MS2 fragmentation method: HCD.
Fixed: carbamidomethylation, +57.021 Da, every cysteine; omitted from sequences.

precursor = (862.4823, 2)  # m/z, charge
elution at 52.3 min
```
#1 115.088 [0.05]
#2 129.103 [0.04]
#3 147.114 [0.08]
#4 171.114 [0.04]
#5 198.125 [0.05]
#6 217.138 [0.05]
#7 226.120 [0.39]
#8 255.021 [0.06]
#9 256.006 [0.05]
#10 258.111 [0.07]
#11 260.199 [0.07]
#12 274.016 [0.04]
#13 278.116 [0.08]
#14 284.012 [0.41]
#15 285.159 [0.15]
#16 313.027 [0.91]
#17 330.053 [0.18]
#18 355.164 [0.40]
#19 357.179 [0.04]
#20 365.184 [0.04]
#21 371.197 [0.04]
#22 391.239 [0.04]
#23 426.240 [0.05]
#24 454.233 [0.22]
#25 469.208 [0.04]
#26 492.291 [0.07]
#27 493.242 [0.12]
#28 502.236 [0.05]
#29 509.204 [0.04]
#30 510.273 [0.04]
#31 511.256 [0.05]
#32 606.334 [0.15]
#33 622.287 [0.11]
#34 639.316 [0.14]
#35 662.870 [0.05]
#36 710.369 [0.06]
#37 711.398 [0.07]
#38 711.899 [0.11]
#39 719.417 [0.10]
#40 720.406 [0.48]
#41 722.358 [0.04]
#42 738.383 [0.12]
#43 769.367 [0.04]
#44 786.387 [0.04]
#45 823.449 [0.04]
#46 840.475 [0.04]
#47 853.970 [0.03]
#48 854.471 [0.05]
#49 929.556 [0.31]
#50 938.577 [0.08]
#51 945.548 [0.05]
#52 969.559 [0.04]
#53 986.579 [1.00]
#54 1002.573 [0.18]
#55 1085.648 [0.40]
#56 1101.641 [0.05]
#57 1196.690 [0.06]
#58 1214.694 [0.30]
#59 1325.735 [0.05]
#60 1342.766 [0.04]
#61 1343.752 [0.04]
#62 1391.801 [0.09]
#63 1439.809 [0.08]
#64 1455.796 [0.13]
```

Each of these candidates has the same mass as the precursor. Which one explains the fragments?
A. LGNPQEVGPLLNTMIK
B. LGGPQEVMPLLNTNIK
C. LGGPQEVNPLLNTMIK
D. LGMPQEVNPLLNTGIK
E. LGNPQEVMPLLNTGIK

Option A. b and y ions matched to peaks: 17 for A, 3 for B, 8 for C, 6 for D and 13 for E.

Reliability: near certain, 99%
Interpreted peaks: 129.103 = y1-H2O, 147.114 = y1, 171.114 = b2, 198.125 = internal PQ-CO, 226.120 = internal PQ, 258.111 = internal QE, 260.199 = y2, 285.159 = b3, 355.164 = internal PQE, 357.179 = internal QEV, 365.184 = b4-NH3, 391.239 = y3, 454.233 = internal PQEV, 469.208 = internal NPQE, 492.291 = y4, 493.242 = b5-NH3, 510.273 = b5, 511.256 = internal PQEVG, 606.334 = y5, 622.287 = b6-NH3, 639.316 = b6, 662.870 = y12-H2O 2+, 711.398 = y13-H2O 2+, 711.899 = y13-NH3 2+, 719.417 = y6, 720.406 = y13 2+, 738.383 = b7, 853.970 = parent-NH3 2+, 854.471 = parent-NH3 2+ 13C, 929.556 = y8, 969.559 = y9-NH3, 986.579 = y9, 1085.648 = y10, 1196.690 = y11-H2O, 1214.694 = y11, 1325.735 = y12-NH3, 1439.809 = y13